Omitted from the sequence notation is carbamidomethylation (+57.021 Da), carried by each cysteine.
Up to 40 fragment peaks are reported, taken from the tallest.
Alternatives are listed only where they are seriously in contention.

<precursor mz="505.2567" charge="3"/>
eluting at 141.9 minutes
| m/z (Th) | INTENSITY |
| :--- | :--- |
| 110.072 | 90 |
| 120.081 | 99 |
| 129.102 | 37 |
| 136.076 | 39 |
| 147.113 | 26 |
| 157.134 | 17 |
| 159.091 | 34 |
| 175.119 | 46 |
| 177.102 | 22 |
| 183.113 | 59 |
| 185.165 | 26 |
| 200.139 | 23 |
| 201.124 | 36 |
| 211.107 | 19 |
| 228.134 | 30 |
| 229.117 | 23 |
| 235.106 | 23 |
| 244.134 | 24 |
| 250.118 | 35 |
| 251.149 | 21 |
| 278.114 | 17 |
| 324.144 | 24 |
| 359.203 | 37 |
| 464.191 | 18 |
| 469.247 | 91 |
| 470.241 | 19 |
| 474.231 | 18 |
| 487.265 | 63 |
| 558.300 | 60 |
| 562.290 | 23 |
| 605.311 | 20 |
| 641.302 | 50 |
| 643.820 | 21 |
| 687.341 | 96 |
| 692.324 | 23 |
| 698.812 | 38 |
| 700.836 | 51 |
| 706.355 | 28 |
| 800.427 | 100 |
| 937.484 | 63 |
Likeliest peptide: INYWHLEAPSQR, near certain, 99%
Modified residues: none; Intensity explained: 65%; Cleavages seen: 9 of 11; Protein: Histone acetyltransferase KAT2B (KAT2B, Q92831); Location: 255-266; Precursor neutral mass: 1512.748 Da; Residues whose order the peaks leave open: P9-Q11
Interpreted peaks:
m/z 175.119: y1
m/z 487.265: y4
m/z 244.134: y4++
m/z 558.300: y5
m/z 687.341: y6
m/z 800.427: y7
m/z 937.484: y8
m/z 469.247: y8++
m/z 562.290: y9++
m/z 643.820: y10++
m/z 700.836: y11++
m/z 228.134: b2
m/z 470.241: y4-NH3
m/z 692.324: y11-NH3++
m/z 211.107: b2-NH3
m/z 200.139: a2
m/z 250.118: NY-CO internal
m/z 251.149: HL internal
m/z 278.114: NY internal
m/z 324.144: WH internal
m/z 464.191: NYW internal
m/z 110.072: imm. H
m/z 136.076: imm. Y
m/z 159.091: imm. W

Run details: Organism of origin: Homo sapiens. Conditions of this sample: material: peripheral blood mononuclear cell nuclear extract; treatment: none (nuclear proteome); extract: nuclear extract, FASP digest; method: label-free, SAX fractionation; fraction: SAX pH 8. Peptides were generated by digestion with trypsin. These are HCD spectra.